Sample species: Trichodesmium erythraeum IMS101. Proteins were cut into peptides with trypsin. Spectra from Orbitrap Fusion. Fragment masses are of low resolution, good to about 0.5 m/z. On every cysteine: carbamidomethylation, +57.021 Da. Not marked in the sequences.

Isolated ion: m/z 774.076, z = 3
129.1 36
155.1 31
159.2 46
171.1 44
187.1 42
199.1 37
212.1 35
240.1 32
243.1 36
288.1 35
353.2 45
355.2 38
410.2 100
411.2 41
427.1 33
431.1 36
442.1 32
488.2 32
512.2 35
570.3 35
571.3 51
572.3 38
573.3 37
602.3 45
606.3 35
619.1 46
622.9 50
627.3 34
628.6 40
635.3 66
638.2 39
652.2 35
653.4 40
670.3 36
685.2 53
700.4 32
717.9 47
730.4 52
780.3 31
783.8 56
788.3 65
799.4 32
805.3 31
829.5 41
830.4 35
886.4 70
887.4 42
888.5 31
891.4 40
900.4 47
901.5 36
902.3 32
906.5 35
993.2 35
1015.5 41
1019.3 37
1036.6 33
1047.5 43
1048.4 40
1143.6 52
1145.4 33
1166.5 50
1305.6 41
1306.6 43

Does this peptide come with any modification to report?
Yes. The peptide carries the following: cyclisation to pyroglutamate on the N-terminus.

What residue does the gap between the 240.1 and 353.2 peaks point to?
The spacing comes out at 113.1. That corresponds to leucine or isoleucine (L/I), residue mass 113.1.

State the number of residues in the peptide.
Its length is 21 residues.

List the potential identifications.
* (-17.03)-QQLGLESNPNIEQSEVIGIIR	almost certain

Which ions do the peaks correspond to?
b(4) (410.2), y(8) (886.4), y(10) (1143.6), y(5) (571.3), b(13)^2+ (717.9), b(3) (353.2), b(12) (1306.6), y(8) isotope (887.4), y(6) (670.3), a(2) (212.1), y(2) (288.1), b(6) (652.2), y(7) (799.4), b(2) (240.1)

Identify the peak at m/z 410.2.
The ion b(4) gives the peak at m/z 410.2; it corresponds to the first 4 residues (QQLG), charge 1+.

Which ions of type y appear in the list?
y2, y5, y6, y7, y8 and y10.